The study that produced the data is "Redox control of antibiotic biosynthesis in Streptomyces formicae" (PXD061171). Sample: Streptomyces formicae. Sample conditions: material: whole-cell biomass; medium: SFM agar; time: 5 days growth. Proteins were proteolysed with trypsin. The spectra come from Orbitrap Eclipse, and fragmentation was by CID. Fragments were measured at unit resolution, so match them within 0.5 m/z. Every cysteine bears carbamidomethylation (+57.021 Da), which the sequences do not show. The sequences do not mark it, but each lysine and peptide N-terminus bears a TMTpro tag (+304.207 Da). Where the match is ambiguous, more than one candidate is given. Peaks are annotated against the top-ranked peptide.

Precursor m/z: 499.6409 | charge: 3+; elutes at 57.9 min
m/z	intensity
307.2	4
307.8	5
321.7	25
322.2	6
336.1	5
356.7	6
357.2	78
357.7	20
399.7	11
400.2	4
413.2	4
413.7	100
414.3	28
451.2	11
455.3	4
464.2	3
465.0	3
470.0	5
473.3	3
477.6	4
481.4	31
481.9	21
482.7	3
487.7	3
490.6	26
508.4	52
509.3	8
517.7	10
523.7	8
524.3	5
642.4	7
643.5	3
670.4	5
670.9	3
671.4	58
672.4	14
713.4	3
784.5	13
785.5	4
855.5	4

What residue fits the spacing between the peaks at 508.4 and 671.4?
The gap amounts to 163.0; the matching residue is tyrosine (Y) at residue mass 163.1.

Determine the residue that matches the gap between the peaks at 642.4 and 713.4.
Observed difference: 71.0. Matching residue: alanine (A). Residue mass: 71.0.

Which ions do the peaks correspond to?
451.2 (y_1 +K) | 508.4 (y_2 +G) | 671.4 (y_3 +Y) | 784.5 (y_4 +L) | 855.5 (y_5 +A) | 642.4 (b_3 +VTH) | 321.7 (b_3^2+) | 713.4 (b_4 +A) | 357.2 (b_4^2+) | 413.7 (b_5^2+ +L) | 523.7 (b_7^2+ +YG) | 509.3 (y_2 M+1) | 643.5 (b_3 M+1) | 672.4 (y_3 M+1) | 785.5 (y_4 M+1)

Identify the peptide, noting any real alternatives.
VTHALYGK, very strong

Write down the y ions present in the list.
y1, y2, y3, y4 and y5.